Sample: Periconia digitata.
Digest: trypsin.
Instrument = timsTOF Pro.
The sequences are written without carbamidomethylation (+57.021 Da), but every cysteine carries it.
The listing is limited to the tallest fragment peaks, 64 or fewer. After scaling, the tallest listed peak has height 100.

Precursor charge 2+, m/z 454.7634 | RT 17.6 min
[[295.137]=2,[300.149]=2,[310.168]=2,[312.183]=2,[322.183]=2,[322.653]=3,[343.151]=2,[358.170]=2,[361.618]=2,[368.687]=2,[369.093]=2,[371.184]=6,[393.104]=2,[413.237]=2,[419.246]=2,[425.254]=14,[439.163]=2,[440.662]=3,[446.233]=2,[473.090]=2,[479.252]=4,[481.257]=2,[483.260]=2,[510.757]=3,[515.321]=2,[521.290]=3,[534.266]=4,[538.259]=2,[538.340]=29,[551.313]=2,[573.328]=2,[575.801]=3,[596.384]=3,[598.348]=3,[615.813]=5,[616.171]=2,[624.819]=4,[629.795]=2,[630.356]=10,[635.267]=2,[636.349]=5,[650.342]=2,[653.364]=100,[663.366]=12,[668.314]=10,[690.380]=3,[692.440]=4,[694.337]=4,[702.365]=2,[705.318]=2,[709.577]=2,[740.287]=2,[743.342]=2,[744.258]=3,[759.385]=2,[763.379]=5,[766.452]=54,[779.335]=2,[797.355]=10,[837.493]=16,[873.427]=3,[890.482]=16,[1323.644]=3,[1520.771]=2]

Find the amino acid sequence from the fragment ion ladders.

The neutral mass of the precursor (m/z 454.7634, 2+) is 907.512 Da.

The y-ion series, read from the C-terminus, with a start of 19.018 (water plus a proton):
y2 312.183: +293.165 = maybe H + R; order not shown
y3 425.254: +113.071 = L/I
y4 538.340: +113.086 = L/I
y5 653.364: +115.024 = D
y6 766.452: +113.088 = L/I
y7 837.493: +71.041 = A
What is left from the last y ion to MH+: 71.03 = A

These singly charged ions give only part of the sequence: AALDLL<293.165>. L = Leu or Ile.

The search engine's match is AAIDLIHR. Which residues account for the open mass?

HR weighs 293.160, for the gap of 293.165.
The peptide's calculated mass is 907.524 Da.

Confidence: secure
Assigned peaks:
| m/z | ion |
|---|---|
| 312.18 | y2 |
| 371.18 | b4 |
| 413.24 | internal-AIDL |
| 419.25 | y7(2+) |
| 425.25 | y3 |
| 538.34 | y4 |
| 636.35 | y5-NH3 |
| 653.36 | y5 |
| 766.45 | y6 |
| 837.49 | y7 |